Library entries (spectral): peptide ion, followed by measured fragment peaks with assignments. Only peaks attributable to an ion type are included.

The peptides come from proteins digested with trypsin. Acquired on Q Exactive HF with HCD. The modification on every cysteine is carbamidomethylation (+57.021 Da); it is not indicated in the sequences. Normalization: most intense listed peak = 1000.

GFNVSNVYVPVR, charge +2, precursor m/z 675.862
(933.514 1000) [y8]
(371.240 697) [y3]
(633.373 604) [y5]
(319.140 499) [b3]
(187.108 498) [internal-VS]
(120.081 311) [F immonium]
(177.102 292) [a2]
(846.482 269) [y7]
(205.097 235) [b2]
(186.124 215) [internal-NV-CO]
(470.309 214) [y4]
(732.446 178) [y6]
(1032.584 178) [y9]
(390.216 143) [a4]
(175.118 118) [y1]
(418.206 108) [b4]
(214.118 91) [internal-NV]
(701.325 86) [b7-NH3]
(354.212 81) [y3-NH3]
(1146.616 80) [y10]
(619.286 42) [b6]
(136.075 36) [Y immonium]
(718.347 34) [b7]
(488.212 29) [b5-NH3]
(916.489 28) [y8-NH3]
(291.145 26) [a3]
(262.118 25) [internal-FN]
(505.244 25) [b5]
(169.097 24) [internal-VS-H2O]
ID confidence: firm

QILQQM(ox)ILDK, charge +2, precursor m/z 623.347
(214.155 1000) [a2]
(614.342 693) [precursor-H2O^2]
(1004.543 581) [y8]
(262.140 569) [y2]
(242.150 550) [b2]
(129.102 394) [y1-H2O]
(763.400 332) [y6]
(147.113 327) [y1]
(891.471 314) [y7]
(375.225 260) [y3]
(940.548 240) [y8-CH4SO]
(635.346 237) [y5]
(874.434 196) [y7-NH3]
(224.139 195) [b2-H2O]
(130.086 184) [y1-NH3]
(488.308 175) [y4]
(101.071 160) [a1]
(437.228 138) [y7-H2O^2]
(355.234 126) [b3]
(225.123 82) [b2-NH3]
(338.210 77) [b3-NH3]
(201.123 69) [internal-LD-CO]
(746.375 66) [y6-NH3]
(337.224 63) [b3-H2O]
(827.458 55) [y7-CH4SO]
(699.405 53) [y6-CH4SO]
(502.773 52) [y8^2]
(229.117 51) [internal-LD]
(559.313 49) [y9^2]
(104.053 48) [M immonium]
(594.328 46) [b5-NH3]
(966.556 42) [b8-H2O]
ID confidence: firm

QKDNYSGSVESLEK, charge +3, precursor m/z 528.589
(136.076 1000) [Y immonium]
(848.438 781) [y8]
(605.313 730) [y5]
(704.383 374) [y6]
(476.271 334) [y4]
(129.102 309) [y1-H2O]
(935.470 265) [y9]
(791.415 138) [y7]
(258.144 127) [y2-H2O]
(276.157 115) [y2]
ID confidence: firm